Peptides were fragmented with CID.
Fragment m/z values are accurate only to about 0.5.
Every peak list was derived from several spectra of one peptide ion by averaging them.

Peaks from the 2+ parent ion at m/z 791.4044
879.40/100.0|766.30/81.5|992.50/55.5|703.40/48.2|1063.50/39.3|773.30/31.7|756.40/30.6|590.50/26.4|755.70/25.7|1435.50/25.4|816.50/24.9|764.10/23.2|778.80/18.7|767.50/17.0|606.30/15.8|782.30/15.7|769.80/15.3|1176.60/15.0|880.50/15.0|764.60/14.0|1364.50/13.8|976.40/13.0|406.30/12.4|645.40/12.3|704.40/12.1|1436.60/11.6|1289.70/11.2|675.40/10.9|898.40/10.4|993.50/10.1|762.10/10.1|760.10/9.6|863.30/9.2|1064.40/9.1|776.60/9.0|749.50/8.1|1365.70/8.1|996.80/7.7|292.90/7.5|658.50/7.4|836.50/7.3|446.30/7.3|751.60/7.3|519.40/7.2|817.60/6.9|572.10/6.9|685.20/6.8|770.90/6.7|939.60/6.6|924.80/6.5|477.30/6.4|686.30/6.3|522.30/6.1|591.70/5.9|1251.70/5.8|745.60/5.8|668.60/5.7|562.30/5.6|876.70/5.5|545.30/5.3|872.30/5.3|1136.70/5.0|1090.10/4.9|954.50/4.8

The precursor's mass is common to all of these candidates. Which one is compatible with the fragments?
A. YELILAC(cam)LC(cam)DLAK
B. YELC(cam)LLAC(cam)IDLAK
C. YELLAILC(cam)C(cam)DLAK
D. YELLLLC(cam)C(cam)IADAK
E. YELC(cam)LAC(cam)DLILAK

Answer C: YELLAILC(cam)C(cam)DLAK.

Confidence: 99%
Identified fragments:
- 406.30: b3+
- 446.30: y4+
- 519.40: b4+
- 562.30: a5+
- 590.50: b5+
- 606.30: y5+
- 645.40: y11++
- 675.40: a6+
- 703.40: b6+
- 704.40: b6+ M+1
- 766.30: y6+
- 782.30: p-H2O++
- 816.50: b7+
- 817.60: b7+ M+1
- 879.40: y7+
- 880.50: y7+ M+1
- 976.40: b8+
- 992.50: y8+
- 993.50: y8+ M+1
- 1063.50: y9+
- 1064.40: y9+ M+1
- 1136.70: b9+
- 1176.60: y10+
- 1251.70: b10+
- 1289.70: y11+